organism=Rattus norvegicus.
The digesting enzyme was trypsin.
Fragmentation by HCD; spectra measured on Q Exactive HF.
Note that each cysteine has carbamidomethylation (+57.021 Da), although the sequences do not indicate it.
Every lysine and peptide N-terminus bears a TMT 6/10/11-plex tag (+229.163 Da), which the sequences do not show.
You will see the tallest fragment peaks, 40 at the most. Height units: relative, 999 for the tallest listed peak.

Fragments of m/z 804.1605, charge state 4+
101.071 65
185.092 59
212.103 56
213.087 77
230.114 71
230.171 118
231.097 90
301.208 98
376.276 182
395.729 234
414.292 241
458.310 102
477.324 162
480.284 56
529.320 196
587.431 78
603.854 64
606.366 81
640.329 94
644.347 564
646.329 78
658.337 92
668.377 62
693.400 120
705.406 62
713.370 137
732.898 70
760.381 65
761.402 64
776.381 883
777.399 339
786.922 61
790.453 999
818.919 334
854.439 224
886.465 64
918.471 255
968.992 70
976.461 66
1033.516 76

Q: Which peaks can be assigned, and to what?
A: 101.071: imm Q; 185.092: internal-PS; 212.103: internal-QT-H2O; 213.087: internal-TE-H2O; 230.114: internal-QT; 230.171: tag ion; 231.097: internal-TE; 376.276: y1; 395.729: y5++; 477.324: y2; 587.431: b1; 603.854: b6++; 606.366: y3; 668.377: b7++; 693.400: y4; 732.898: b8++; 761.402: b9++; 790.453: y5; 818.919: b10++; 854.439: b11++; 918.471: b12++; 968.992: b13++; 1033.516: b14++

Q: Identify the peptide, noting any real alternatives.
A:
1. KPFM[+15.9949]LDEEGDAQTEETQPSETK - 99%

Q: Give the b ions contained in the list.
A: b1, b6, b7, b8, b9, b10, b11, b12, b13 and b14.

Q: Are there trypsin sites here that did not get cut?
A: No, none.

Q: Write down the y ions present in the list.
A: y1, y2, y3, y4 and y5.